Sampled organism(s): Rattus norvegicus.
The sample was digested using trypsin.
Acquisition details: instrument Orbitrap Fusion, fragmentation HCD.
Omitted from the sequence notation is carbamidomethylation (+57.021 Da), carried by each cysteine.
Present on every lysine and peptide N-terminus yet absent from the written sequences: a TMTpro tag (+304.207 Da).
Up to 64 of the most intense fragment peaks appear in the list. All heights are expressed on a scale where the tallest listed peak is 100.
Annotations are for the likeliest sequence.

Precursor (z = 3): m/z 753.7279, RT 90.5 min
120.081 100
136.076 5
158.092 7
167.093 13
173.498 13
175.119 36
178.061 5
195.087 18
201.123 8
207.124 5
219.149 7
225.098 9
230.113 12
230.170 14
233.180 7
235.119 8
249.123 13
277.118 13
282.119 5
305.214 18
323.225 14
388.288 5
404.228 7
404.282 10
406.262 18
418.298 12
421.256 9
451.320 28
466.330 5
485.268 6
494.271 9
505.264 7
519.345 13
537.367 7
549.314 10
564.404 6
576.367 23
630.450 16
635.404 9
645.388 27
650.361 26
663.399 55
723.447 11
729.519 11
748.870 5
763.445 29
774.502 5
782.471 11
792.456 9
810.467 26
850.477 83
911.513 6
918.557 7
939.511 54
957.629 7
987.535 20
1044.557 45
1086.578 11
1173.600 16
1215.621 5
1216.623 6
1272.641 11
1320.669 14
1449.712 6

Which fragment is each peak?
* 120.081 = imm. F
* 158.092 = y1-NH3
* 167.093 = internal GH-CO
* 175.119 = y1
* 195.087 = internal GH
* 201.123 = internal SL
* 225.098 = internal HS
* 230.113 = internal TQ
* 249.123 = internal FE-CO
* 277.118 = internal FE
* 282.119 = internal GHS
* 305.214 = intact tag
* 404.228 = y3-NH3
* 406.262 = b1
* 421.256 = y3
* 485.268 = y8-H2O²⁺
* 494.271 = y8²⁺
* 519.345 = b2
* 549.314 = y4
* 576.367 = b3
* 635.404 = a4
* 645.388 = b4-H2O
* 650.361 = y5
* 663.399 = b4
* 748.870 = b11²⁺
* 763.445 = y6
* 782.471 = a5
* 792.456 = b5-H2O
* 810.467 = b5
* 850.477 = y7
* 911.513 = a6
* 939.511 = b6
* 987.535 = y8
* 1044.557 = y9
* 1086.578 = b7
* 1173.600 = y10
* 1215.621 = b8
* 1216.623 = b8 13C
* 1272.641 = b9
* 1320.669 = y11
* 1449.712 = y12

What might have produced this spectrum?
TLGSFEFEGHSLTQFVR
Assignment confidence: secure
Could also be: nothing close

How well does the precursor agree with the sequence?
The theoretical m/z is 753.7292, which gives an error of -1.7 ppm.